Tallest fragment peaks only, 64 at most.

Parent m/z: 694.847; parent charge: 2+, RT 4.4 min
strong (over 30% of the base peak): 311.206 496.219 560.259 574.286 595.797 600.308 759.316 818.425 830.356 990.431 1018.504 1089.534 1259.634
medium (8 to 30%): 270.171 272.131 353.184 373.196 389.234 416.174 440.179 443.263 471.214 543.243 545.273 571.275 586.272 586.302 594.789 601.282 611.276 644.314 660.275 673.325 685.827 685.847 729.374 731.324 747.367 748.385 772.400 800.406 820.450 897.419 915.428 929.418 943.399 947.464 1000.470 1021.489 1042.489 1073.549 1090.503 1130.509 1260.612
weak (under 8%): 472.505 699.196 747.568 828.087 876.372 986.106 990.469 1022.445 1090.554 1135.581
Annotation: 389.234 (y(3) +ELK) | 818.425 (y(7)) | 947.464 (y(8) +E) | 1018.504 (y(9) +A) | 1089.534 (y(10) +A) | 545.273 (y(10)^2+) | 1259.634 (y(12) +AV) | 571.275 (b(6)) | 1000.470 (b(10)) | 601.282 (y(5)-18) | 729.374 (y(6)-18) | 800.406 (y(7)-18) | 586.302 (y(11)-17^2+) | 353.184 (b(4)-18) | 685.847 (parent-18^2+)
Match: EAVAAEAKDDELK
Match probability: 0.99
Mods: none | Formula: C58H97N15O24 | Calculated monoisotopic mass: 1387.6831 Da | From protein: High mobility group nucleosome-binding domain-containing protein 5 (Hmgn5, Q9JL35) | Location: 114-126 | Protein's organism: Mus musculus | Measured neutral mass: 1387.679 Da | Order not shown by the fragments: A2-V3, A7-D10, E11-K13

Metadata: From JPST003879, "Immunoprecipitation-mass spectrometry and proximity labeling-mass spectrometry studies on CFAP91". The specimen is from Mus musculus. Recorded for this sample: method: nanoLC-MS/MS, timsTOF Pro. The protein sample was treated with trypsin for digestion.